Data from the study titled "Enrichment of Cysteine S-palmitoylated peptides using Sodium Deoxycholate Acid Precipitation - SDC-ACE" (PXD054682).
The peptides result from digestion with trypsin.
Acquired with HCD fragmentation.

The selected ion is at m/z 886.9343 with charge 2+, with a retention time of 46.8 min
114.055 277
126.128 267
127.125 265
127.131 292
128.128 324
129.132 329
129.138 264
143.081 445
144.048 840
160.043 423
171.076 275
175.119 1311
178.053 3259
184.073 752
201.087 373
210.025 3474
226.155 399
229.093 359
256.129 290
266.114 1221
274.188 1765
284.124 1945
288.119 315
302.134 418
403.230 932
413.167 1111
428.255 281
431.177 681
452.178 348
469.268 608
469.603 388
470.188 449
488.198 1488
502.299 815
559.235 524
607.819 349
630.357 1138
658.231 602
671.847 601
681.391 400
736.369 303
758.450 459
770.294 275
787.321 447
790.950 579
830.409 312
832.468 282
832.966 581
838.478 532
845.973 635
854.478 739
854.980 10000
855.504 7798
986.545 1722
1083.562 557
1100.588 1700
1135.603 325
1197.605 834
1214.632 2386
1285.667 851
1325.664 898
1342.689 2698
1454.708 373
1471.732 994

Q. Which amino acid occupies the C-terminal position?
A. R (arginine).

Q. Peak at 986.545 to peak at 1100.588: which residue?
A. Peak-to-peak difference 114.043; matches asparagine (N), residue mass 114.043.

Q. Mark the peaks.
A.
b1 114.055
y1 175.119
b2 201.087
PK internal 226.155
NN internal 229.093
y2 274.188
b3-H2O 284.124
TEG internal 288.119
b3 302.134
y3 403.230
b4-H2O 413.167
b4 431.177
b5-H2O 470.188
b5 488.198
y4 502.299
b6 559.235
y10^2 607.819
y5 630.357
y12^2 671.847
PKQVEV internal 681.391
y13^2 736.369
y6 758.450
b8-NH3 770.294
b8 787.321
y15^2 830.409
y7-NH3 838.478
y7 855.504
y8 986.545
y9-NH3 1083.562
y9 1100.588
y10-NH3 1197.605
y10 1214.632
y11 1285.667
y12-NH3 1325.664
y12 1342.689
y13-NH3 1454.708
y13 1471.732

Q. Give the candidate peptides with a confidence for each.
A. (ac)-ASTEGANNMPKQVEVR
Match confidence: almost certain, 99%